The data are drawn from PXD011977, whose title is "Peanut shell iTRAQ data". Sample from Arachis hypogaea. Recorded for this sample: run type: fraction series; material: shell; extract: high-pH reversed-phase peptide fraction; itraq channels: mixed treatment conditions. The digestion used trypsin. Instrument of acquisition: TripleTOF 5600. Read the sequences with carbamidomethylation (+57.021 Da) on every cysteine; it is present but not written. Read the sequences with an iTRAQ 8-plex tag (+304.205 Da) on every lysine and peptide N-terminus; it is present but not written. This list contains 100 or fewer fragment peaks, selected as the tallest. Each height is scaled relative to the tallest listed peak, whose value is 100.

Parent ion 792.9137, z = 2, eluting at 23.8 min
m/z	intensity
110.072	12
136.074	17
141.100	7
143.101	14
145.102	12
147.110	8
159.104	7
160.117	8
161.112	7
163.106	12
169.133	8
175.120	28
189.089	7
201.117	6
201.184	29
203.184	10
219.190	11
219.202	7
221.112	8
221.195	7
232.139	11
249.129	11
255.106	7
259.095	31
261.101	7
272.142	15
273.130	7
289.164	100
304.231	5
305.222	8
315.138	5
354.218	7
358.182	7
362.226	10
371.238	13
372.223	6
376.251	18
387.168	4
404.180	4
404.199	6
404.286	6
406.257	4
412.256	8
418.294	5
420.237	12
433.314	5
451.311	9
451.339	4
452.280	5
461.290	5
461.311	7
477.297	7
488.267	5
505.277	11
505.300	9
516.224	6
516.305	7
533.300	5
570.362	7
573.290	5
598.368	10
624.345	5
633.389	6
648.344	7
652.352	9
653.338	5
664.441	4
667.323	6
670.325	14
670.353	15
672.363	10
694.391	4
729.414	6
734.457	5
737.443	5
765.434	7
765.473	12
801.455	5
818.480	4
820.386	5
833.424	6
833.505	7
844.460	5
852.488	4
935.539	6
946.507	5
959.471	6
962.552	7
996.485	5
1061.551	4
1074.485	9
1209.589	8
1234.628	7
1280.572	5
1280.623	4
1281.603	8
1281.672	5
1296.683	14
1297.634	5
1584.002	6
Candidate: AEFLSTVEN(deam)NR [99%]
Precursor mass error: +1.9 ppm
Share of listed intensity explained: 27%
Source protein: Puromycin-sensitive aminopeptidase (Ahy_A03g012627, A0A445DU18)
Species: Arachis hypogaea
Precursor neutral mass: 1583.813 Da
What each peak is: 175.12 y(1); 272.14 y(2)-NH3; 289.16 y(2); 358.18 y(6)-H2O²⁺; 376.25 b(1); 387.17 y(3)-NH3; 404.20 y(3); 477.30 a(2); 505.30 b(2); 652.35 b(3); 765.43 b(4); 820.39 y(7); 852.49 b(5); 935.54 b(6)-H2O; 1209.59 y(10); 1296.68 b(9)